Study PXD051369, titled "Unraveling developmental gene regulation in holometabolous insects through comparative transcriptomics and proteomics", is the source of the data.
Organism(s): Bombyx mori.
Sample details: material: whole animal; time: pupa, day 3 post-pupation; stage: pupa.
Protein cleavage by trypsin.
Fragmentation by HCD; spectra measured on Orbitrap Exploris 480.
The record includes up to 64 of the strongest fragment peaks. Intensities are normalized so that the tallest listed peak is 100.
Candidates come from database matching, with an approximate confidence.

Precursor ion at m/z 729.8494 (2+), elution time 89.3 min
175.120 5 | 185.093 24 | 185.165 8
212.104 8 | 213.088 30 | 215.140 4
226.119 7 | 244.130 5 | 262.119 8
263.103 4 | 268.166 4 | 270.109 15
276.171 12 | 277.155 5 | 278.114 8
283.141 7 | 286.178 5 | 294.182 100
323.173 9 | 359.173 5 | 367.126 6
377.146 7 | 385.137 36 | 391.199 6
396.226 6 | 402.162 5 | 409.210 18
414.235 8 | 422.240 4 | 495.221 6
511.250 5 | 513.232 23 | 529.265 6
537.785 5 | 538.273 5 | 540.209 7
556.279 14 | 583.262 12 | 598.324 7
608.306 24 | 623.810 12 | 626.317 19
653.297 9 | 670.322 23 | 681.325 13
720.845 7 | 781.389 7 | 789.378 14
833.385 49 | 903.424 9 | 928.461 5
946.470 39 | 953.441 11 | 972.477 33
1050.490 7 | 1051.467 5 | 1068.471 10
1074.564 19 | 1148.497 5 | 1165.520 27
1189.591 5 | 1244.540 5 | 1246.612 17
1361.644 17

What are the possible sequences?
{"PDGDKLYNFDFK": "secure, 99%"}

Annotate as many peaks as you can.
185.093 (a2); 213.088 (b2); 244.130 (internal DK); 262.119 (internal NF); 263.103 (internal FD); 270.109 (b3); 276.171 (y2-H2O); 277.155 (y2-NH3); 278.114 (internal YN); 294.182 (y2); 367.126 (b4-H2O); 377.146 (internal NFD); 385.137 (b4); 391.199 (y3-H2O); 409.210 (y3); 414.235 (internal GDKL); 495.221 (b5-H2O); 513.232 (b5); 537.785 (y8^2+); 538.273 (y4-H2O); 540.209 (internal YNFD); 556.279 (y4); 583.262 (b10^2+); 598.324 (a6); 608.306 (b6-H2O); 623.810 (y10^2+); 626.317 (b6); 653.297 (y5-NH3); 670.322 (y5); 681.325 (y11^2+); 720.845 (p-H2O^2+); 789.378 (b7); 833.385 (y6); 903.424 (b8); 928.461 (y7-H2O); 946.470 (y7); 1050.490 (b9); 1074.564 (y8); 1148.497 (b10-NH3); 1165.520 (b10); 1189.591 (y9); 1246.612 (y10); 1361.644 (y11)

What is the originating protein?
Apolipophorins (A0A8R2AHC4), residues 1629 to 1640 (other genes whose proteins hold it: 2).

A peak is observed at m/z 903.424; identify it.
m/z 903.424 is identified as b8, representing the first 8 residues (PDGDKLYN), charge 1+.